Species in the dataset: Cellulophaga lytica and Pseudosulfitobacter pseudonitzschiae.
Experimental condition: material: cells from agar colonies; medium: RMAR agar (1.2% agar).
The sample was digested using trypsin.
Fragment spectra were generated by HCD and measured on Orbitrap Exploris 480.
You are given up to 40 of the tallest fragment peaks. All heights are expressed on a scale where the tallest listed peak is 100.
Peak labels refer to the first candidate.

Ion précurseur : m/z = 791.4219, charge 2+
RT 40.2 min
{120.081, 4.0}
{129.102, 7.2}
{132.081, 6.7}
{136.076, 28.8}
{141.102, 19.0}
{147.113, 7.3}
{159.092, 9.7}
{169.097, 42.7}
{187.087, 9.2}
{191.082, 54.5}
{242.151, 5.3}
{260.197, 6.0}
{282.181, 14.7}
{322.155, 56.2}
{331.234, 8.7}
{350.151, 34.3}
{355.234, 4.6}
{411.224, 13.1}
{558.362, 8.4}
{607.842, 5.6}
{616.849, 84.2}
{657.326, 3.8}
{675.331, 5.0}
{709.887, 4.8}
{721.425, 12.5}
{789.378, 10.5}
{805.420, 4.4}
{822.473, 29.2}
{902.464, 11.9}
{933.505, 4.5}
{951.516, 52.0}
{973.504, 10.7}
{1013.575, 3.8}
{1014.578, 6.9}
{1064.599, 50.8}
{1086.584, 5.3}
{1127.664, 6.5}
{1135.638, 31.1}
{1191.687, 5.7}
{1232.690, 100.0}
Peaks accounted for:
m/z 147.113: y1
m/z 260.197: y2
m/z 331.234: y3
m/z 558.362: y5
m/z 721.425: y6
m/z 822.473: y7
m/z 951.516: y8
m/z 1064.599: y9
m/z 1135.638: y10
m/z 1232.690: y11
m/z 616.849: y11++
m/z 709.887: y12++
m/z 350.151: b2
m/z 129.102: y1-H2O
m/z 933.505: y8-H2O
m/z 607.842: y11-H2O++
m/z 322.155: a2
m/z 141.102: int PA-CO
m/z 169.097: int PA
m/z 282.181: int PAI
m/z 411.224: int PAIE
m/z 675.331: int PAIETY
m/z 136.076: imm Y
m/z 159.092: imm W
Top candidate: YWPAIETYNIALK
Probability correct: 0.99
PTMs: none; Mass error: +3.4 ppm; Explained intensity: 81%; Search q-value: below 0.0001; Taxon: Cellulophaga lytica